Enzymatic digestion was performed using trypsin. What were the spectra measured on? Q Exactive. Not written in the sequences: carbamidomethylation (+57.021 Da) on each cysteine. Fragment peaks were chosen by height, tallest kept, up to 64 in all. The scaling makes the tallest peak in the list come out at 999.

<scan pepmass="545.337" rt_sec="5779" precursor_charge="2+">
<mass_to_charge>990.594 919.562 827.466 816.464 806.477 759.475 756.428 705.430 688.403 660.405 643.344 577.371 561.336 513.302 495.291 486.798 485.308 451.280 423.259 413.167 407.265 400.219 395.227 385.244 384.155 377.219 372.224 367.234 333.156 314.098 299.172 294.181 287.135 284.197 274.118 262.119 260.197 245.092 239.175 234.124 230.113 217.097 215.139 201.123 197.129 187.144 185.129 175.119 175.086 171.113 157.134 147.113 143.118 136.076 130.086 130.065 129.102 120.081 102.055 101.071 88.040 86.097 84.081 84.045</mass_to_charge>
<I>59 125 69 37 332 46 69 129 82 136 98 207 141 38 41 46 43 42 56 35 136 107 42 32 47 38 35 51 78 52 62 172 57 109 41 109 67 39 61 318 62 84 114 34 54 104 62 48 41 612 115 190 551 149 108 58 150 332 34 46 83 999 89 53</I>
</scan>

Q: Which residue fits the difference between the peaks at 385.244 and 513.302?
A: Here the gap is 128.058, a match for glutamine (Q) with its residue mass of 128.059.

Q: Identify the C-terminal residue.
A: K, lysine.

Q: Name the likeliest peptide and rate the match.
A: VALTQGLLFK
Confidence: confident, 99%

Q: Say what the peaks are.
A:
mz,ion
147.113,y1
294.181,y2
407.265,y3
577.371,y5
705.430,y6
806.477,y7
919.562,y8
990.594,y9
171.113,b2
284.197,b3
385.244,b4
513.302,b5
129.102,y1-H2O
130.086,y1-NH3
688.403,y6-NH3
395.227,y7-NH3++
451.280,y8-H2O++
486.798,y9-H2O++
367.234,b4-H2O
495.291,b5-H2O
143.118,a2
485.308,a5
157.134,int AL-CO
185.129,int AL
187.144,int LT-CO
197.129,int LT-H2O
215.139,int LT
230.113,int TQ
287.135,int TQG
299.172,int QGL
400.219,int LTQG
84.045,imm. Q-NH3
84.081,imm. K-NH3
86.097,imm. L/I
101.071,imm. Q
120.081,imm. F